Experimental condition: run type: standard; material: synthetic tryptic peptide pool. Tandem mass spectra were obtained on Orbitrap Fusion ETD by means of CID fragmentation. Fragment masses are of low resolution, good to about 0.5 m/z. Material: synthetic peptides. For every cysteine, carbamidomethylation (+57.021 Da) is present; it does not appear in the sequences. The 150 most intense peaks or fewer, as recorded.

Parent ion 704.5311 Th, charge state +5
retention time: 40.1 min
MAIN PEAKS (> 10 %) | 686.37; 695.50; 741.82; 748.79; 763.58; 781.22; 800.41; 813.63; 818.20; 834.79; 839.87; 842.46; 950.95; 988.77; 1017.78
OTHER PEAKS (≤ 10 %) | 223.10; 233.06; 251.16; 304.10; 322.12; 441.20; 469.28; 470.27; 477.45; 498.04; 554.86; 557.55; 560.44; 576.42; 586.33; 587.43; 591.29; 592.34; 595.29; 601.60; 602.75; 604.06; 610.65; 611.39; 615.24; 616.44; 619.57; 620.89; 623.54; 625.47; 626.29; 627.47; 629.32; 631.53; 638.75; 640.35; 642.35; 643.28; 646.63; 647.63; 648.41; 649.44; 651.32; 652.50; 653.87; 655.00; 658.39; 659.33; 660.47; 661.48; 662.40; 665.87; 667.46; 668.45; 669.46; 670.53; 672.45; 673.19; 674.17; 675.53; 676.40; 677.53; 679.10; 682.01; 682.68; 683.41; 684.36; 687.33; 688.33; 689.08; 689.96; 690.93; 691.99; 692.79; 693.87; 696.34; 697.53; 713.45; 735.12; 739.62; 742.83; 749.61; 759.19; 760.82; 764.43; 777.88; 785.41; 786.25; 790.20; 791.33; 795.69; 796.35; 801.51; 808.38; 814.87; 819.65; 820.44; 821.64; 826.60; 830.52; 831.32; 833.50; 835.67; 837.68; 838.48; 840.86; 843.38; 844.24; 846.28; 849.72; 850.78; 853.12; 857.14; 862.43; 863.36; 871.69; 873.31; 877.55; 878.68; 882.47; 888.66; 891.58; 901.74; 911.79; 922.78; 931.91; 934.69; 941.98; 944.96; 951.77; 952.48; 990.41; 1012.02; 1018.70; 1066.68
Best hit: YSAFSLGYEFHAGHEYYYISTPTHNLHWK, probability 99%
PTMs: none
Molecular formula: C168H220N40O45
Theoretical neutral mass: 3517.6156 Da
Error: +1.0 ppm
Intensity explained: 17%
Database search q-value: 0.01
Measured neutral mass: 3517.619 Da
Residues whose order the peaks leave open: Y1-S2, F10-Y17, Y18-L26, H27-K29
Peak annotations: 251.16 b2; 322.12 b3; 469.28 b4; 470.27 y3; 651.32 b6-H2O or y15+++; 748.79 y12++; 834.79 y20+++; 839.87 b15-H2O++; 877.55 y21+++; 931.91 y22+++; 950.95 y23+++; 988.77 y24+++; 1017.78 y25+++